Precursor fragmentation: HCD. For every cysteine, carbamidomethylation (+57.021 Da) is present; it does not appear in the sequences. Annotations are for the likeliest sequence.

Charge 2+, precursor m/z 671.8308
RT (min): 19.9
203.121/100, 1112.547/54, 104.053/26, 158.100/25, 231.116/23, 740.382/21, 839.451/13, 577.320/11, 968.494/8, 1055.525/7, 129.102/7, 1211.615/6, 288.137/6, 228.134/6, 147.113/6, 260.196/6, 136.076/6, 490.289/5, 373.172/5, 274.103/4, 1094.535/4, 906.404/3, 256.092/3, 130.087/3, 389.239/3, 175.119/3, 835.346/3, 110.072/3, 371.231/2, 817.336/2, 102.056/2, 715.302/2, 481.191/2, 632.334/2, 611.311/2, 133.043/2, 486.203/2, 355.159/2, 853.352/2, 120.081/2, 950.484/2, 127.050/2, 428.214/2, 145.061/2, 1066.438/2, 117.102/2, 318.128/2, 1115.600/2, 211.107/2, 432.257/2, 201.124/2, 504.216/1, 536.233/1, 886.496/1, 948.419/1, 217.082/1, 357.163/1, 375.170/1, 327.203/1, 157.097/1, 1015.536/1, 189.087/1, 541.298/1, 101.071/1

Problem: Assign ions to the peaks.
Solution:
y1 +K	147.113
y2 +I	260.196
y3 +E	389.239
y4 +T	490.289
y5 +S	577.320
y6 +Y	740.382
y7 +V	839.451
y8 +E	968.494
y9 +S	1055.525
y10 +G	1112.547
y11 +V	1211.615
b2 +MV	231.116
b3 +G	288.137
b4 +S	375.170
b5 +E	504.216
y1-H2O	129.102
y1-NH3	130.087
y3-H2O	371.231
y8-H2O	950.484
y10-H2O	1094.535
b4-H2O	357.163
b5-H2O	486.203
a2	203.121
int(GS-H2O)	127.050
int(GS)	145.061
int(VG)	157.097
int(ST)	189.087
int(SE)	217.082
int(GSE-H2O)	256.092
int(GSE)	274.103
int(STE)	318.128
int(VGSE)	373.172
int(YSTE)	481.191
immonium E	102.056
immonium M	104.053
immonium Y	136.076

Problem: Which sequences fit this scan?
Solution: MVGSEVYSTEIK
Match confidence: confident, 99%
Another precursor seems to contribute: HEFSVDMTCGGCAEAVSR (3+, m/z 671.61): y1 175.119, y4 432.257, y6 632.334, b6 715.302, y9 906.404, y10 1066.438